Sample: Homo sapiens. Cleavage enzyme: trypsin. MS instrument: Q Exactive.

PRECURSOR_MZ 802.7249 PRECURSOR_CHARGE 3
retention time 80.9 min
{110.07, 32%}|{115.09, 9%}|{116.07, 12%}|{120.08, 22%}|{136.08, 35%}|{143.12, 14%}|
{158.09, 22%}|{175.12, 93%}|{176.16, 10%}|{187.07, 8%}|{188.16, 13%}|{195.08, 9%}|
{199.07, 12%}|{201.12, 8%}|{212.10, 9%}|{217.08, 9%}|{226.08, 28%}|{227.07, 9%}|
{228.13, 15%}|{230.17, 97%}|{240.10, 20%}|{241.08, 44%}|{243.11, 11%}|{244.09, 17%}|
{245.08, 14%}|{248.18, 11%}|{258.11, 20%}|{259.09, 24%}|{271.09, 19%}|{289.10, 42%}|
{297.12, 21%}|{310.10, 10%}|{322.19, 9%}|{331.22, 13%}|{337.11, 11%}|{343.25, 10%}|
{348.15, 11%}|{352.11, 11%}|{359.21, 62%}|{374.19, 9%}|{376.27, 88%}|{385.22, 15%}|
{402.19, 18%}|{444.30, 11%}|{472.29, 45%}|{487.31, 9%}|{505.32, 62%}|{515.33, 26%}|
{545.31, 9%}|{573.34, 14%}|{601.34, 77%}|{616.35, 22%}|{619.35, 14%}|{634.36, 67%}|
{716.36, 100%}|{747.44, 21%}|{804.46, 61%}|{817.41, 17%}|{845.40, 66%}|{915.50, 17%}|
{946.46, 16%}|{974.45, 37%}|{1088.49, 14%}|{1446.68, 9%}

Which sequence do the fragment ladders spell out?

Precursor record: m/z 802.7249 | charge 3+ | neutral mass 2405.153 Da.

y series, C-terminal end first, starting from the mass of water plus a proton (19.018):
y1 376.27: +357.25 = K(+229.16)
y2 505.32: +129.05 = E
y3 634.36: +129.04 = E
y4 747.44: +113.08 = L/I
y5 804.46: +57.02 = G
MH+ - last y ion: 1601.70 = unidentified residues

b fragments, read from the N-terminus, starting with one proton (1.007):
b1 359.21: +358.20 = E with the terminal +229.16
b2 472.29: +113.08 = L/I
b3 601.34: +129.05 = E
b4 716.36: +115.02 = a mass that would fit D
b5 845.40: +129.04 = E
b6 974.45: +129.05 = E
b7 1088.49: +114.04 = N

Between the cleavages of b 1088.49 and y 804.46, by the precursor mass: 514.22 = unidentified residues

So far the sequence reads [TMT6plex]-ELE[115.02 Da]EEN[514.22 Da]GLEEK[TMT6plex], with masses in place of the unread parts. L is written for L/I.

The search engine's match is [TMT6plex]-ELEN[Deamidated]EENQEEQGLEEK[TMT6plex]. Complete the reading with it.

The gap of 115.02 is N[Deamidated], calculated 115.027.
The gap of 514.22 is QEEQ, calculated 514.202.
The peptide's calculated mass is 2405.149 Da.

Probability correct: 99%
What each peak is: 376.27 y1; 505.32 y2; 634.36 y3; 747.44 y4; 804.46 y5; 359.21 b1; 472.29 b2; 601.34 b3; 716.36 b4; 845.40 b5; 974.45 b6; 1088.49 b7; 487.31 y2-18; 616.35 y3-18; 915.50 y6-17; 331.22 a1; 444.30 a2; 573.34 a3; 817.41 a5; 946.46 a6; 217.08 internal EN[Deamidated]-28; 226.08 internal EN-18; 227.07 internal EN[Deamidated]-18; 240.10 internal QE-18; 241.08 internal EE-18; 243.11 internal NQ; 244.09 internal EN; 245.08 internal EN[Deamidated]; 258.11 internal QE; 259.09 internal EE; 230.17 intact tag